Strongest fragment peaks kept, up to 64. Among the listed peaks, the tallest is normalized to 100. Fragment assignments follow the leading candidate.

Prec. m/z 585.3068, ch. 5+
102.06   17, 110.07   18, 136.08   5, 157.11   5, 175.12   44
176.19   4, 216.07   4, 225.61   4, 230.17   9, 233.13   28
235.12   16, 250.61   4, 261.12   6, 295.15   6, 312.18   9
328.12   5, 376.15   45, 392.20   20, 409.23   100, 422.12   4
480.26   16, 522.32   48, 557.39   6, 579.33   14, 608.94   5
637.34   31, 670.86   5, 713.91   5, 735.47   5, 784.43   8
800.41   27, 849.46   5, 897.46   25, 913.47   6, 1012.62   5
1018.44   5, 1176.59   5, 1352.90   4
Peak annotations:
imm(E): 102.06
imm(H): 110.07
imm(Y): 136.08
y1-H2O+: 157.11
y1+: 175.12
whole tag: 230.17
int PY-CO: 233.13
int PH: 235.12
int PY: 261.12
y2-NH3+: 295.15
y2+: 312.18
int PYD: 376.15
y3-NH3+: 392.20
y3+: 409.23
b2+: 480.26
y4+: 522.32
b3+: 579.33
y5+: 637.34
b10++: 670.86
b12++: 784.43
y6+: 800.41
y7+: 897.46
b14++: 913.47
Top hit: (+229.16)-YSVSQGHRPVINEESLPYDIPHR (very strong)
Modifications: a TMT 6/10/11-plex tag on the N-terminus
Calculated mass: 2921.4987 Da
Precursor error: -0.4 ppm
Intensity explained: 88%
Backbone bonds with an ion: 12 of 22
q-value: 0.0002
Protein match: Receptor-interacting serine/threonine-protein kinase 2 (RIPK2, O43353)
Residues: 240-262
Measured neutral mass: 2921.498 Da
Peptide ends: one end was not made by the enzyme
Residues the ladder does not order: Y1-S2, S4-V10, I11-N12, S15-L16

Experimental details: The sample material stems from Homo sapiens. Conditions of this sample: material: lysate mix of HEK293, K-562, HepG2 cells and placenta; method: kinobeads pull-down, TMT labelled. Proteins were cut into peptides with trypsin.